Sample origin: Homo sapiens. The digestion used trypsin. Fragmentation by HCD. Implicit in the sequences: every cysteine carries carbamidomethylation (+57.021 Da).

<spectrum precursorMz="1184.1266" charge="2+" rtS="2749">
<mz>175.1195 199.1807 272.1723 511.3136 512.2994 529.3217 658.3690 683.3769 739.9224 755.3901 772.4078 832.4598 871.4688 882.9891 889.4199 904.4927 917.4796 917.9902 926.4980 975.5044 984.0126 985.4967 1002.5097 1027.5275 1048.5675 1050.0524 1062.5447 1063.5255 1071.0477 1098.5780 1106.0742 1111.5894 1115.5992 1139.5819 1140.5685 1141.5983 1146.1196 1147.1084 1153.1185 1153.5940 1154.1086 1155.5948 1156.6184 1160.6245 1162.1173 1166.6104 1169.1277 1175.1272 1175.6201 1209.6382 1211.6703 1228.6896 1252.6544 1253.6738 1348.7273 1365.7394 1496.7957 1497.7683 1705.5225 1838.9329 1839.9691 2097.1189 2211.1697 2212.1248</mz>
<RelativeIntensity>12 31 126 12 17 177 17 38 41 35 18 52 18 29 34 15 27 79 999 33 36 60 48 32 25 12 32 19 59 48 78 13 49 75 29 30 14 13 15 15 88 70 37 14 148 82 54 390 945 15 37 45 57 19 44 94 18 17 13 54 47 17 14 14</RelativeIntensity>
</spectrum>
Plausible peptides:
1) IISSDSTGQLHLLMVNETRPR (very high, 99%)
Elemental formula: C100H171N31O33S
Calculated mass: 2366.2376 Da
Matched intensity: 80%
Precursor neutral mass: 2366.239 Da
Order not fixed by the main ion series: G8-Q9, T18-R19
Annotation:
  175.12 y1
  199.18 a2
  272.17 y2
  511.31 y4-H2O
  512.30 y4-NH3
  529.32 y4
  658.37 y5
  683.38 b13++
  739.92 y12++
  755.39 y6-NH3
  772.41 y6
  832.46 y14++
  871.47 y7
  882.99 y15++
  889.42 b9
  917.99 y16-NH3++
  926.50 y16++
  975.50 y17-NH3++
  984.01 y17++
  985.50 b10-NH3
  1002.51 b10
  1027.53 y18++
  1062.54 y19-NH3++
  1071.05 y19++
  1098.58 y9-NH3
  1115.60 y9
  1139.58 b11
  1175.13 prec-H2O++
  1175.62 prec-NH3++
  1211.67 y10-NH3
  1228.69 y10
  1252.65 b12
  1348.73 b13-NH3
  1365.74 b13
  1496.80 b14
  1838.93 b17